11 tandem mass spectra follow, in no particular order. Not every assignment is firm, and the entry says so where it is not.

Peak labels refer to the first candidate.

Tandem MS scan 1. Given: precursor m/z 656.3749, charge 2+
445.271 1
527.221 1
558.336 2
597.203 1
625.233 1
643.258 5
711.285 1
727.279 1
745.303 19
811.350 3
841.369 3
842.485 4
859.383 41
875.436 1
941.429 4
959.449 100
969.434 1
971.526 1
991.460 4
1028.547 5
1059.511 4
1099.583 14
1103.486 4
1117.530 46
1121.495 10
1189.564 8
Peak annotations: 558.336 y5 | 842.485 y8 +GNI | 971.526 y9 +E | 1028.547 y10 +G | 1099.583 y11 +A
Possible identities:
- LVAGEGNILVNGR: 0.90
Modified residues: none
Theoretical neutral mass: 1310.7306 Da
Mass error: +3.5 ppm

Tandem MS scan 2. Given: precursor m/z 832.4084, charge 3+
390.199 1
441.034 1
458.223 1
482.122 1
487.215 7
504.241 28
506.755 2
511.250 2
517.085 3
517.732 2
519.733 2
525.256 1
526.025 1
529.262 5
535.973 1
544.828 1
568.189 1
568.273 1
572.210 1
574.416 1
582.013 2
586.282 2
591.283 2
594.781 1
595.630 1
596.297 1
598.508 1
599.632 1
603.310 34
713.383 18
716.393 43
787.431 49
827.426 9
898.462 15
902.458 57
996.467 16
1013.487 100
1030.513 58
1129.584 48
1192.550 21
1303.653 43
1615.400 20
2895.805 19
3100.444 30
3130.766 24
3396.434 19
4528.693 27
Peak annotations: 390.199 y3 +NEK | 504.241 y4 +N | 603.310 y5 +V | 716.393 y6 +L | 787.431 y7 +A | 902.458 y8 +D | 1030.513 y9 +Q | 1129.584 y10 +V | 1303.653 y12 +SS | 458.223 b4 | 529.262 b5 +A | 713.383 b7 +AL | 827.426 b8 +N | 898.462 b9 +A | 487.215 y4-NH3 | 586.282 y5-NH3 | 1013.487 y9-NH3 | 506.755 y9-H2O++ | 511.250 b5-H2O
Possible identities:
- KEAEAALNAFM(+15.99)SSVQDALVNNEK: 0.99
Modified residues: oxidation on M11
Theoretical neutral mass: 2494.2010 Da
Mass error: +1.0 ppm

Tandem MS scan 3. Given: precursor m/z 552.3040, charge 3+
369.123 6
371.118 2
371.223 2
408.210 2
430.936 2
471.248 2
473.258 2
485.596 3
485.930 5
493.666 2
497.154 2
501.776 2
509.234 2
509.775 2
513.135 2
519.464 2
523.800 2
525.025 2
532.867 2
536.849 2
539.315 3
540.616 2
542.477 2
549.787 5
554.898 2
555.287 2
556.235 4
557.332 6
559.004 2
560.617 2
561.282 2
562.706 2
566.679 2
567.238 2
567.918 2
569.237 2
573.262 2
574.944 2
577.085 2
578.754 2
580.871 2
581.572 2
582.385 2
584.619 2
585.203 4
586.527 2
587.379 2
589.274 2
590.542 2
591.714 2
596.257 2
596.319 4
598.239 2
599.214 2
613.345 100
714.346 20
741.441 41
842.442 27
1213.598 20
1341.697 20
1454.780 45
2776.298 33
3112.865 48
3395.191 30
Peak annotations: 613.345 y5 | 741.441 y6 +K | 371.223 y6++ | 549.787 y9++ +NQD | 1213.598 y10 +D | 1341.697 y11 +K | 1454.780 y12 +L | 485.596 y12+++ | 557.332 b5 | 596.319 y5-NH3 | 485.930 y12+++ M+1
Possible identities:
- SILKDNQDKPNNIR: 0.90
Modified residues: none
Theoretical neutral mass: 1653.8798 Da
Mass error: +6.2 ppm

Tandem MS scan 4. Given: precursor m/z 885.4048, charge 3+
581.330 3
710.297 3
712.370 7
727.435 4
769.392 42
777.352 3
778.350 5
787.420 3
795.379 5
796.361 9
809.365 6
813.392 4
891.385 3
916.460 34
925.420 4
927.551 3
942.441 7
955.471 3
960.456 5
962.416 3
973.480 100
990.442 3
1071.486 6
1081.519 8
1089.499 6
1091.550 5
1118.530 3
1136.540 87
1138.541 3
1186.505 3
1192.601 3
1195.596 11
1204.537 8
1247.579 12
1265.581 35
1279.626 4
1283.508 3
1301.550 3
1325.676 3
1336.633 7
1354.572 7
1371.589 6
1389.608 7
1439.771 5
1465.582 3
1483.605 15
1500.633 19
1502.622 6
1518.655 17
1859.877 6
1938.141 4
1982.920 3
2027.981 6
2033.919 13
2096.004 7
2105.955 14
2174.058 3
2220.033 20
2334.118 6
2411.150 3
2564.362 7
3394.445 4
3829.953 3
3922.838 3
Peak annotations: 581.330 y5 | 712.370 y6 +M | 769.392 y7 +G | 916.460 y8 +F | 973.480 y9 +G | 1136.540 y10 +Y | 1265.581 y11 +E | 1336.633 y12 +A | 813.392 b8 | 960.456 b9 +F | 1089.499 b10 +E | 1204.537 b11 +D | 1389.608 b13 +NA | 1518.655 b14 +E | 955.471 y9-H2O | 1118.530 y10-H2O | 1247.579 y11-H2O | 795.379 b8-H2O | 796.361 b8-NH3 | 942.441 b9-H2O | 1071.486 b10-H2O | 1186.505 b11-H2O | 1301.550 b12-NH3 | 1371.589 b13-H2O | 1500.633 b14-H2O
Possible identities:
- GPSWANSLFEDNAEYGFGMYTAVK: 0.99
Modified residues: none
Theoretical neutral mass: 2653.1795 Da
Mass error: +4.9 ppm

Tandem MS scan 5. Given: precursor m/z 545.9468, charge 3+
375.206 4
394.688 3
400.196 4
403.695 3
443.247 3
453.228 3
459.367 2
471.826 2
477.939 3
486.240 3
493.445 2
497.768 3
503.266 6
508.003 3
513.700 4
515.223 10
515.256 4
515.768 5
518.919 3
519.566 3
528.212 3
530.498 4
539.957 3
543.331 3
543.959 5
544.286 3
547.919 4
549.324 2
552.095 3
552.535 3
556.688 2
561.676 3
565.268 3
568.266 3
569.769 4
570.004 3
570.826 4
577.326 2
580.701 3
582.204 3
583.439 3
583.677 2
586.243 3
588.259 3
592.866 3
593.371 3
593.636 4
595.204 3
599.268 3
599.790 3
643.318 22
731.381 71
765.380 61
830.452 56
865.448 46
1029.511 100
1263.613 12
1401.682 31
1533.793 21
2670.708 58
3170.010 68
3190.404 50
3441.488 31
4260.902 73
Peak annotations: 375.206 y3 +PMK | 503.266 y4 +Q | 731.381 y6 +VE | 830.452 y7 +V | 400.196 b4 | 515.223 b5 +D | 643.318 b6 +K | 403.695 b7++ +Y | 453.228 b8++ +V | 486.240 y4-NH3 | 394.688 b7-H2O++ | 515.256 internal RDDK
Possible identities:
- AGRDDKYVVEQPMK: 0.99
Modified residues: none
Theoretical neutral mass: 1634.8086 Da
Mass error: +6.1 ppm

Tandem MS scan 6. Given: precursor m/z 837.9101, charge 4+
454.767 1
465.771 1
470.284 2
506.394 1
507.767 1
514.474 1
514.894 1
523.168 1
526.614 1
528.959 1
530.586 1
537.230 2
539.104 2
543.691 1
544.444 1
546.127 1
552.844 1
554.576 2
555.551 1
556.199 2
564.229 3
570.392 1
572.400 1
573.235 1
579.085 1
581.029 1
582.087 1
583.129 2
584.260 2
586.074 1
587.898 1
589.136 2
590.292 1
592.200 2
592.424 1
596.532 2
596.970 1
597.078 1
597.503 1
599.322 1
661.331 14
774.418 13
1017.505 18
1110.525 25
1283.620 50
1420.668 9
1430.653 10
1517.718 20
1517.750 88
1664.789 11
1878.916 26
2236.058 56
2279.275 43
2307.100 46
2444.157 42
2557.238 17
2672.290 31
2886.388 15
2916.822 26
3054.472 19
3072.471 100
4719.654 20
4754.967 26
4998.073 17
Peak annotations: 590.292 y5 | 661.331 y6 +A | 774.418 y7 +I | 1017.505 y9 +NE | 1283.620 y11 +HE | 1420.668 y12 +H | 1517.718 y13 +P | 1664.789 y14 +F | 1878.916 y16 +LT | 2236.058 y20 | 2307.100 y21 +A | 2444.157 y22 +H | 2557.238 y23 +I | 2672.290 y24 +D | 2886.388 y26 +TI | 3072.471 y28 +GE | 3054.472 y28-H2O
Possible identities:
- YLGETIDIHAGGQDLTFPHHENEIAQSEAR: 0.99
Modified residues: none
Theoretical neutral mass: 3347.5807 Da
Mass error: +9.1 ppm

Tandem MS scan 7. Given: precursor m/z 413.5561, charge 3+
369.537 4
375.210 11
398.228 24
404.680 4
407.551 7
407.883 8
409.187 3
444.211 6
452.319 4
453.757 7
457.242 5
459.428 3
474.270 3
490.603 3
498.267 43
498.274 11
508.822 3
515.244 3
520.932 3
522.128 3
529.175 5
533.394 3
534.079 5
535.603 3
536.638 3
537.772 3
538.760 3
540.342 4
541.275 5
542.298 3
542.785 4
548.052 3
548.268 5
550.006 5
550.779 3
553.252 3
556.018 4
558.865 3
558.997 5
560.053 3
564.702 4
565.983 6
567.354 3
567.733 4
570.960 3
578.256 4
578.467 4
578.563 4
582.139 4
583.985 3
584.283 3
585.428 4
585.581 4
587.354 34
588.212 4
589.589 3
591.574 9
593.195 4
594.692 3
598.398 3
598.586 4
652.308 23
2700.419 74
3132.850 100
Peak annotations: 474.270 y5 | 587.354 y6 +I | 398.228 y8++ +AH | 498.267 y10++ +AE | 444.211 b4 | 515.244 b5 +A | 652.308 b6 +H | 457.242 y5-NH3 | 537.772 b11-H2O++ | 407.551 parent-H2O+++ | 407.883 parent-NH3+++ | 409.187 internal AEAH
Possible identities:
- DKAEAHIQAGAK: 0.90
Modified residues: none
Theoretical neutral mass: 1237.6415 Da
Mass error: +4.0 ppm

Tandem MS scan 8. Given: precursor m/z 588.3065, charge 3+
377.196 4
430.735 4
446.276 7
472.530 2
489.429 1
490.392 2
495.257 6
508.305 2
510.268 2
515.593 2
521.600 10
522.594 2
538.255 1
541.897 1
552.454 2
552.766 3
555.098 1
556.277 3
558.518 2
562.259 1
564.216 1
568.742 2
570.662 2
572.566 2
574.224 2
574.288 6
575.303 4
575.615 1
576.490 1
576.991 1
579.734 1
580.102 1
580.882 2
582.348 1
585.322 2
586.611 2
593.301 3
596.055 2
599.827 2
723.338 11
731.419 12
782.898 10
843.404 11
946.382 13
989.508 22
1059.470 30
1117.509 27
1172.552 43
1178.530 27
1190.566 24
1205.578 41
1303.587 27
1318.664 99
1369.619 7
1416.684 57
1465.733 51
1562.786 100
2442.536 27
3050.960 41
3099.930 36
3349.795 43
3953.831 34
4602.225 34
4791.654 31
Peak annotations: 446.276 y3 +WLK | 731.419 y5 +RE | 430.735 y6++ +E | 989.508 y7 +E | 495.257 y7++ | 552.766 y8++ +D | 1205.578 y9 +T | 1318.664 y10 +L | 1465.733 y11 +F | 1562.786 y12 +P | 521.600 y12+++ | 574.288 internal PFLTD
Possible identities:
- ISPFLTDEEREWLK: 0.99
Modified residues: none
Theoretical neutral mass: 1761.8938 Da
Mass error: +2.2 ppm

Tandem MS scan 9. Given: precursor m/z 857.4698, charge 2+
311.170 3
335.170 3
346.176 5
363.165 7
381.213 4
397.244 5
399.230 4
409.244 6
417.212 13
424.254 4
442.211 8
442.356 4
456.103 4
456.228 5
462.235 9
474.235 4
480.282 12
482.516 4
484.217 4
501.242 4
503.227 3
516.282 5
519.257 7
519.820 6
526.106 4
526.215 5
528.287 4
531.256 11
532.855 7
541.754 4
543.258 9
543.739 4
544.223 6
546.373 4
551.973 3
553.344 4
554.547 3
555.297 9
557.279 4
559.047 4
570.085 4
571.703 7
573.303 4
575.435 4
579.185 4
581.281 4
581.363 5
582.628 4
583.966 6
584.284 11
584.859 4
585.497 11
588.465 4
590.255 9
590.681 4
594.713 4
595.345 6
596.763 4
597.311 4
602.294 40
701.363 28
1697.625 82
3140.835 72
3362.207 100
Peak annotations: 409.244 y3 +VYK | 480.282 y4 +A | 346.176 b3 +MIT | 474.235 b5 +GA | 573.303 b6 +V | 456.228 b5-H2O | 555.297 b6-H2O
Possible identities:
- MITGAVITGVGAYAVYK: 0.55
- MLTGAVLTGVGAYAVYK: 0.35

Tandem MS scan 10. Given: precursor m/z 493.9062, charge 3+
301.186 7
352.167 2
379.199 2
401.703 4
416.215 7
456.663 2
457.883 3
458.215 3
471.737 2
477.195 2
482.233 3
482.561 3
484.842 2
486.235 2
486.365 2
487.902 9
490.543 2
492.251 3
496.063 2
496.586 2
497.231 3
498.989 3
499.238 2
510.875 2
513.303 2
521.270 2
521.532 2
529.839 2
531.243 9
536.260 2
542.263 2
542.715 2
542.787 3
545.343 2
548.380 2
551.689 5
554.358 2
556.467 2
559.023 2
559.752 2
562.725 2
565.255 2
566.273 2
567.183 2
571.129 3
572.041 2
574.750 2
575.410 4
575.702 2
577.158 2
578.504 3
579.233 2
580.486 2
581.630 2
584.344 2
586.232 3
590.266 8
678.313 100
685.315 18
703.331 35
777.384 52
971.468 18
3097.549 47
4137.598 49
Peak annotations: 301.186 y3 +GPK | 416.215 y4 +D | 531.243 y5 +D | 678.313 y6 +F | 777.384 y7 +V | 971.468 y9 +GH | 486.235 y9++ | 566.273 b6 | 703.331 b7 +H | 352.167 b7++ | 401.703 b8++ +V | 590.266 b11++ +FDD | 685.315 b7-H2O | 487.902 parent-H2O+++
Possible identities:
- GNSHLGHVFDDGPK: 0.99
Modified residues: none
Theoretical neutral mass: 1478.6902 Da
Mass error: +4.4 ppm

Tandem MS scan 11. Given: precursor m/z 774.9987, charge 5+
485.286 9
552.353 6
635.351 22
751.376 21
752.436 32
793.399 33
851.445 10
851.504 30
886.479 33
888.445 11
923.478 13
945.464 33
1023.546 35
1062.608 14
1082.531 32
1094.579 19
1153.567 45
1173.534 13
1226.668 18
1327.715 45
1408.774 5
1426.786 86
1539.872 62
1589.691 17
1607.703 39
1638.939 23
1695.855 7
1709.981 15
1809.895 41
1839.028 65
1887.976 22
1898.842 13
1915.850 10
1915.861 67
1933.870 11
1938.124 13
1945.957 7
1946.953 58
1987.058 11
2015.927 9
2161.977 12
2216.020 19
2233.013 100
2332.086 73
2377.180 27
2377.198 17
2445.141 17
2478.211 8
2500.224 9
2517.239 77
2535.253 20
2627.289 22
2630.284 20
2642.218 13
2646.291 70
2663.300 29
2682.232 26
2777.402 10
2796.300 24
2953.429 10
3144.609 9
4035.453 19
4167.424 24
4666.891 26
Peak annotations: 485.286 y10++ | 1226.668 y13 +AAD | 1327.715 y14 +T | 1426.786 y15 +V | 1539.872 y16 +L | 1638.939 y17 +V | 1709.981 y18 +A | 1839.028 y19 +E | 1607.703 b14 | 1933.870 b17 +PQT | 2161.977 b19 +VE | 2233.013 b20 +A | 2332.086 b21 +V | 1408.774 y15-H2O | 1589.691 b14-H2O | 1915.850 b17-H2O | 2627.289 b24-H2O
Possible identities:
- EVIHAMSTHHGDYEPQTVEAVLVTAADAISAARPGAR: 0.90
Modified residues: none
Theoretical neutral mass: 3869.9119 Da
Mass error: +11.7 ppm

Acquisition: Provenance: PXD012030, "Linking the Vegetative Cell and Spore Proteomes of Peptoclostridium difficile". Taxon: Clostridioides difficile 630. The study compares the proteomes of Peptoclostridium difficile vegetative cells and spores. 15N-labelled vegetative cells are mixed with unlabelled spores for relative quantification of proteins shared or specific to each cell form. Experimental condition: strain: 630; method: 15N metabolic labelling; ZIC-HILIC fractionation; nanoLC FT-ICR MS/MS. Proteins were proteolysed with trypsin.